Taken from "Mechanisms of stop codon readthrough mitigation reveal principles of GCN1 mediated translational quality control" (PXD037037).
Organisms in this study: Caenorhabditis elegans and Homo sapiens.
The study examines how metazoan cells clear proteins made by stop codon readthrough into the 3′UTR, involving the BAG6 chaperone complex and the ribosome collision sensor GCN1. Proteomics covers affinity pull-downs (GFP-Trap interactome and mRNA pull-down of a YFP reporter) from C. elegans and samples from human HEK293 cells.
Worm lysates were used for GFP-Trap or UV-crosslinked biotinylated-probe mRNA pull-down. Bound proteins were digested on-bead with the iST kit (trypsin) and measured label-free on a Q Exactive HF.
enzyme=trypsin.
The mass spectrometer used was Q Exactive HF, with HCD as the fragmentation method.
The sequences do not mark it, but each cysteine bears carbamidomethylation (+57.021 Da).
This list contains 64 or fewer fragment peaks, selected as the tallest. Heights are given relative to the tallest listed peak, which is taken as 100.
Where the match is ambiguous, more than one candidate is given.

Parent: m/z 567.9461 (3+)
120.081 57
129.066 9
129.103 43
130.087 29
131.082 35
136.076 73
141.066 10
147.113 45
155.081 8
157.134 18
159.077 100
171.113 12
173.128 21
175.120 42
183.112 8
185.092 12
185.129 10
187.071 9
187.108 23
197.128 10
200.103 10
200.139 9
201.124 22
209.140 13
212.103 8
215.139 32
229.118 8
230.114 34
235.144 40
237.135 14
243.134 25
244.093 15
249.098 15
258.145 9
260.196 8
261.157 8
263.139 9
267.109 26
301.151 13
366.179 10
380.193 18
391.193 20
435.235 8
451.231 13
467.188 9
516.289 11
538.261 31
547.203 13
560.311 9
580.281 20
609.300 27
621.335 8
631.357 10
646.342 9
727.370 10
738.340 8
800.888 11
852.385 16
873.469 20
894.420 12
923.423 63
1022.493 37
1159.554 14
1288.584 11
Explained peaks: y1 at 175.120, y3 at 391.193, y4 at 538.261, y5 at 609.300, y6 at 738.340, y7 at 852.385, y8 at 923.423, y9 at 1022.493, y10 at 1159.554, y10^2 at 580.281, y11 at 1288.584, y15^2 at 800.888, b2 at 159.077, b3 at 230.114, b4 at 301.151, b2-H2O at 141.066, b3-H2O at 212.103, a2 at 131.082, internal GA at 129.066, internal AI-CO at 157.134, internal VA at 171.113, internal AI at 185.129, internal GAA at 200.103, internal HV-CO at 209.140, internal IE-CO at 215.139, internal HV at 237.135, internal IE at 243.134, internal NE at 244.093, internal EH-H2O at 249.098, internal EH at 267.109, internal EHV at 366.179, internal IEH at 380.193, internal AIEH at 451.231, imm. F at 120.081
Putative IDs:
  TGAAIEHVANEAFSER 99%
Monoisotopic mass: 1700.8118 Da
Precursor mass error: +2.7 ppm
Bond coverage: 14 of 15
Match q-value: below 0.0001
From protein: Transmembrane matrix receptor MUP-4 (mup-4, Q21281)
Protein positions: 517-532
Organism: Caenorhabditis elegans
Precursor neutral mass: 1700.816 Da
Order not fixed by the main ion series: S14-E15